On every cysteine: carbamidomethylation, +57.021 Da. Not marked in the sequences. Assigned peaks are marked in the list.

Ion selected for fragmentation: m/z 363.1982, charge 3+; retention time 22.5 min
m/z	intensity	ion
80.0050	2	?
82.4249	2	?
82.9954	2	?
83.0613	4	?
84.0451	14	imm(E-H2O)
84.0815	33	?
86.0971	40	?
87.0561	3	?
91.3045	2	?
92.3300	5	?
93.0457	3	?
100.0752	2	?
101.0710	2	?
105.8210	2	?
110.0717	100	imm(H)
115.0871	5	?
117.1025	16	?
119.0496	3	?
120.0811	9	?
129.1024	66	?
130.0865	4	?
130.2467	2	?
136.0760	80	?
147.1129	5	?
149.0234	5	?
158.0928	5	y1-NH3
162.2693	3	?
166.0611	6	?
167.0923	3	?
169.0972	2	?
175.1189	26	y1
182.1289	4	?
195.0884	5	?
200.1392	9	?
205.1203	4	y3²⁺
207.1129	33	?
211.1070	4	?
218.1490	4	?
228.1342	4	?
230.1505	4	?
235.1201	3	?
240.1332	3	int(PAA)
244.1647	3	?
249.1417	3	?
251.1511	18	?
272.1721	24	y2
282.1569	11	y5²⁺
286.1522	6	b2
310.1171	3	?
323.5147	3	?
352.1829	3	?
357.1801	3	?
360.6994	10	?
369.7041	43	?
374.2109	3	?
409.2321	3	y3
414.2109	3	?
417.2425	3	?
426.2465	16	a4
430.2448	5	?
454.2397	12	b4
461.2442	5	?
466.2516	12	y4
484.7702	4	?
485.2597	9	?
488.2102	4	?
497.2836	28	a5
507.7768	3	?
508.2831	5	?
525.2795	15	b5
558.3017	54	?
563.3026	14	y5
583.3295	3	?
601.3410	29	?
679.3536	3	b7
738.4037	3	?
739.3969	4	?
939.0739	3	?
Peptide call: ERPAAPGHPR, 99%
Modifications: none; Elemental formula: C46H74N18O13; Monoisotopic mass: 1086.5683 Da; Mass error: +4.1 ppm; Bond coverage: 7 of 9; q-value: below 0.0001; Protein match: Ubiquitin domain-containing protein 1 (Ubtd1, Q91WB7)

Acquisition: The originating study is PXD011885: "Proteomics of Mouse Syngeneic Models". Material from Mus musculus was analysed. Sample conditions: strain: LLCsr; tumor type: lung cancer; extract: membrane-enriched fraction. Proteolytic enzyme: trypsin. Mass spectrometer Q Exactive, fragmentation HCD.